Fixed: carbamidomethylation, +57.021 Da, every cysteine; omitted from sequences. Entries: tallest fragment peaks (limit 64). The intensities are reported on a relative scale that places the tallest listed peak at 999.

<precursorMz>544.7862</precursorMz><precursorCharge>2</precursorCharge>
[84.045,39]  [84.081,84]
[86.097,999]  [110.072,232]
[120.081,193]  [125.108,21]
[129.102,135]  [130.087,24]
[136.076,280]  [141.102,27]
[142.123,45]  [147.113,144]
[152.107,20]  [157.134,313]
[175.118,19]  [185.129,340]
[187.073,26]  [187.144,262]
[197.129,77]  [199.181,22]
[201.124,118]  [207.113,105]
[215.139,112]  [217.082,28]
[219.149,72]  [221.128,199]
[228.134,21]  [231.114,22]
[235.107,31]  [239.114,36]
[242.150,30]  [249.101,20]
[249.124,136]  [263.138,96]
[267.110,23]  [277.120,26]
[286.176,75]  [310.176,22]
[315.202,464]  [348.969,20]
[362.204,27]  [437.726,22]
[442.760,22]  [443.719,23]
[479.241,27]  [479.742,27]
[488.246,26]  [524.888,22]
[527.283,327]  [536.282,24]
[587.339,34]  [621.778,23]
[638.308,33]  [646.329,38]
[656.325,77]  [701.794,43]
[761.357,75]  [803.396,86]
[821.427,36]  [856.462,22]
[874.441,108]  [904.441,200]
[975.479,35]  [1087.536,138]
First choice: LATFEPDPAK
Match confidence: high
Molecular formula: C50H77N11O16; Mass error: +2.6 ppm; Intensity explained: 65%; Bond coverage: 7 of 9; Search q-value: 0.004; Observed mass: 1087.558 Da; Cleavage: one end was not made by the enzyme; Residues the ladder does not order: P6-D7, P8-A9
Ions assigned:
Imm-L/I 86.097
y3+ 315.202
b2+ 185.129
y5+ 527.283
a2+ 157.134
y8+ 904.441
internal-TF-CO 221.128
Imm-F 120.081
y1+ 147.113
internal-TF 249.124
y1-H2O+ 129.102
y2-NH3+ 201.124
y7+ 803.396
Imm-K-NH3 84.081
y6+ 656.325
b3+ 286.176
Imm-E-H2O 84.045
y9+ 975.479
y6-H2O+ 638.308
y9-H2O++ isotope 479.742
y9-H2O++ 479.241
internal-FE 277.120
y9++ 488.246
y1-NH3+ 130.087
y8-H2O++ 443.719
internal-TF-H2O 231.114

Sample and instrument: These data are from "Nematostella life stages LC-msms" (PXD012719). Sample from Nematostella vectensis. Protein cleavage by trypsin. Spectra were acquired on Q Exactive. The software merged each recognised isotope cluster into one peak at charge 1.